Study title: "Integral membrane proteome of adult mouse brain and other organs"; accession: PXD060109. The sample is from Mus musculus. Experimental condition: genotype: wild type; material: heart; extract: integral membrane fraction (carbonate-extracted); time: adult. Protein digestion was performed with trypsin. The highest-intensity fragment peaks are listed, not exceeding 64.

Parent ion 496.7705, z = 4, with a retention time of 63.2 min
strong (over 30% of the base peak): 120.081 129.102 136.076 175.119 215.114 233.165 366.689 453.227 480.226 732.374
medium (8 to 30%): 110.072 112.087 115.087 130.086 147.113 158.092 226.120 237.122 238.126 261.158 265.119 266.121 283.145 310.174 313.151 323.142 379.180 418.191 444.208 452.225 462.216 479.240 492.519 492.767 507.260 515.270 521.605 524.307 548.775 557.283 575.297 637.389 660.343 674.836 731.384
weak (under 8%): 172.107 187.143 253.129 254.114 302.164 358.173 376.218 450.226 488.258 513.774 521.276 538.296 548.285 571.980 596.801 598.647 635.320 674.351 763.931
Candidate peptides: {"KNTSS[Formyl]NRPLSPHLTIYK": "long shot, 20%", "KNTS[Formyl]SNRPLSPHLTIYK": "long shot, 20%", "[Formyl]-KNTSSNRPLSPHLTIYK": "long shot, 20%", "KNT[Formyl]SSNRPLSPHLTIYK": "long shot, 10%"}
Neutral mass: 1983.053 Da
Fragment annotation for the first candidate: 110.07 is imm H | 112.09 is imm R-NH3 | 129.10 is y1-H2O+ | 130.09 is y1-NH3+ | 136.08 is imm Y | 147.11 is y1+ | 226.12 is b2-NH3+ | 265.12 is b5-NH3++ | 310.17 is y2+ | 492.52 is precursor-NH3++++ | 492.77 is precursor-NH3++++ M+1 | 513.77 is b9++ | 521.28 is b14+++ | 524.31 is y4+ | 548.29 is b10-H2O++ | 548.78 is b10-NH3++ | 557.28 is b10++ | 596.80 is b11-H2O++ | 637.39 is y5+ | 674.35 is b12++